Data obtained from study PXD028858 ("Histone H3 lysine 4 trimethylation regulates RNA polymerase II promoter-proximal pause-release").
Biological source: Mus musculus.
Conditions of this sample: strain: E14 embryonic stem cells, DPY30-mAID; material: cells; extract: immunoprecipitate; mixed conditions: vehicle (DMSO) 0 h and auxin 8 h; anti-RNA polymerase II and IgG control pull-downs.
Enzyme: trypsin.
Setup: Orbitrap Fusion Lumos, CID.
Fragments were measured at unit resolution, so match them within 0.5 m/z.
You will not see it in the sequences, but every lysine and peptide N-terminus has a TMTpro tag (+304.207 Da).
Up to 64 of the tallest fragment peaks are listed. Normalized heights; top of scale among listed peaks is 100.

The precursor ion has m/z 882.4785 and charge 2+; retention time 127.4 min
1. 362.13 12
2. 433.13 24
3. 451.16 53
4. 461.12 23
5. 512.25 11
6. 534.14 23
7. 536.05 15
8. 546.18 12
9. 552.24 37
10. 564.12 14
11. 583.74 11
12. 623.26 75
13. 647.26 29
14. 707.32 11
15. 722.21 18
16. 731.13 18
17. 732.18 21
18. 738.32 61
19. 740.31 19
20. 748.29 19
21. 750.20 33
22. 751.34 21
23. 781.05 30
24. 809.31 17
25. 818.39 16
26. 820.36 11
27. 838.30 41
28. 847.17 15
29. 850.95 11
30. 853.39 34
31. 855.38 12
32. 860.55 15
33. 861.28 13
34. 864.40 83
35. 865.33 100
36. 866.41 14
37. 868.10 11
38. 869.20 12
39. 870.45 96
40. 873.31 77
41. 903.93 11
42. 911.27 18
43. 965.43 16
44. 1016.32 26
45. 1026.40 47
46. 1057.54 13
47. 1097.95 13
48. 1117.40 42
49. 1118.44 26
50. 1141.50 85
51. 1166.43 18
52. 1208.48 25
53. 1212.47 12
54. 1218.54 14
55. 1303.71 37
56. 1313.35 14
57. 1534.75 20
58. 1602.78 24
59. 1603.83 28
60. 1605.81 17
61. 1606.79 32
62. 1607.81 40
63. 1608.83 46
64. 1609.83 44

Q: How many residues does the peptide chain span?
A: 10 amino acid residues.

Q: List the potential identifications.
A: {"GVWTYDDATK": "firm"}

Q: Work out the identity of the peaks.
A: {"1141.50": "b7", "873.31": "parent-H2O²⁺", "623.26": "y3", "738.32": "y4", "451.16": "y1", "1026.40": "b6", "1117.40": "y7", "552.24": "y2", "1303.71": "y8", "853.39": "y5", "647.26": "b3", "1016.32": "y6", "1118.44": "y7 13C", "433.13": "a2 or y1-H2O", "461.12": "b2", "748.29": "b4", "911.27": "b5", "1212.47": "b8", "362.13": "b1"}

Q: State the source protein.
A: Immunoglobulin G-binding protein G (spg, P06654, Streptococcus sp.), residues 337 to 346.

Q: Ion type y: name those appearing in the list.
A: y1, y2, y3, y4, y5, y6, y7 and y8.

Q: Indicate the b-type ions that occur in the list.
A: b1, b2, b3, b4, b5, b6, b7 and b8.